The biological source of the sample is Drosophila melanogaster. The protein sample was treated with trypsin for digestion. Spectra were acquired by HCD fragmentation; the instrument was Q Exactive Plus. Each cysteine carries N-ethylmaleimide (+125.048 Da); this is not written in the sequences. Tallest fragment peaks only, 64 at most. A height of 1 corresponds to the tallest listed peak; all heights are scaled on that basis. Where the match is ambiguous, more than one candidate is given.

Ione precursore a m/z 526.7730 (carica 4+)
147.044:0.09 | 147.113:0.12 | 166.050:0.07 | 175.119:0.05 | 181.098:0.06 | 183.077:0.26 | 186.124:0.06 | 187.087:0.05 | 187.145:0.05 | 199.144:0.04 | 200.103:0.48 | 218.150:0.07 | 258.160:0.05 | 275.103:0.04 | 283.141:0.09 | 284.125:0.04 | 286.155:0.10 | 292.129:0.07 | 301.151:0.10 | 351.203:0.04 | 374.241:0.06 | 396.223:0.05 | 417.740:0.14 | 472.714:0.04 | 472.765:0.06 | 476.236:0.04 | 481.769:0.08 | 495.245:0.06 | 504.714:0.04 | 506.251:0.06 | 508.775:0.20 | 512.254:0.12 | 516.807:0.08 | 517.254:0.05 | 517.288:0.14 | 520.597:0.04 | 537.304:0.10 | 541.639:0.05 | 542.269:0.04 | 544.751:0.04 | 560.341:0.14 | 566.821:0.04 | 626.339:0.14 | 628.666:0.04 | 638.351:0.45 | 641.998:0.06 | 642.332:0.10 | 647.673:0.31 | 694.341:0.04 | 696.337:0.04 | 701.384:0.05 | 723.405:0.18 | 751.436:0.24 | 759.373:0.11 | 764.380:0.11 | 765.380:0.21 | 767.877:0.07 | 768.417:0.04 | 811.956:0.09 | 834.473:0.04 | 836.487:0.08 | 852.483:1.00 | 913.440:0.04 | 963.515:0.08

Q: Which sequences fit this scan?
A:
1. YGM(ox)NPHQKPAQLYTQLAK | confident

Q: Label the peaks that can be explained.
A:
147.113,y1
218.150,y2
541.639,y14^3+
560.341,y5
566.821,y10^2+
628.666,y16^3+
647.673,y17^3+
723.405,y6
811.956,y14^2+
836.487,y7

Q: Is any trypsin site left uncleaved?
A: The peptide contains none.

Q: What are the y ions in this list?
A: y1, y2, y5, y6, y7, y10, y14, y16 and y17.